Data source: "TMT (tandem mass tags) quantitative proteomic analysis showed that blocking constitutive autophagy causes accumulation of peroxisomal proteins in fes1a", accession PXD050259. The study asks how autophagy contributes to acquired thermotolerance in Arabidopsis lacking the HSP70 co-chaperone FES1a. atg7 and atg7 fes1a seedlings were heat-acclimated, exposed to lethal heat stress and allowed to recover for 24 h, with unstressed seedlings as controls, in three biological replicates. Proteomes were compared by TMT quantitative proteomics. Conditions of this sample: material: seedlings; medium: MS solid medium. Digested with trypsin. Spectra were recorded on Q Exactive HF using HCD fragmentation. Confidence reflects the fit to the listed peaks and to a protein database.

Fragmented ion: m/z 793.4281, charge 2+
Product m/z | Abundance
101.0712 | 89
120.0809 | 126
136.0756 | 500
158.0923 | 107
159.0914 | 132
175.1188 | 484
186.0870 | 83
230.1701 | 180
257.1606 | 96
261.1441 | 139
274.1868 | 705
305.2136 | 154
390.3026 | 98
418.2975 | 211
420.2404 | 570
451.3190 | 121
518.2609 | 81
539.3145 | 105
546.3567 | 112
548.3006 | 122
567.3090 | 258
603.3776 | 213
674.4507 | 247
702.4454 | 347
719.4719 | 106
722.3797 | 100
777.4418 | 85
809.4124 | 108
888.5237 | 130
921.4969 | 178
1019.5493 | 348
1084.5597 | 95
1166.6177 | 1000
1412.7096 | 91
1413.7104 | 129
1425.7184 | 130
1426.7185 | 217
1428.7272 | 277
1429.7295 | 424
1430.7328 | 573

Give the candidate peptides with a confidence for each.
[TMTpro]-DFPLSGYVEVR (secure)

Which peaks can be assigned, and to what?
ion	m/z
F immonium	120.0809
Y immonium	136.0756
y1-NH3	158.0923
y1	175.1188
y2-NH3	257.1606
y2	274.1868
intact tag	305.2136
b1	420.2404
int PLSGY	518.2609
a2	539.3145
b2	567.3090
y6	722.3797
b4	777.4418
y7	809.4124
b6	921.4969
y9	1019.5493
b7	1084.5597
y10	1166.6177

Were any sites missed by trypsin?
No missed cleavages.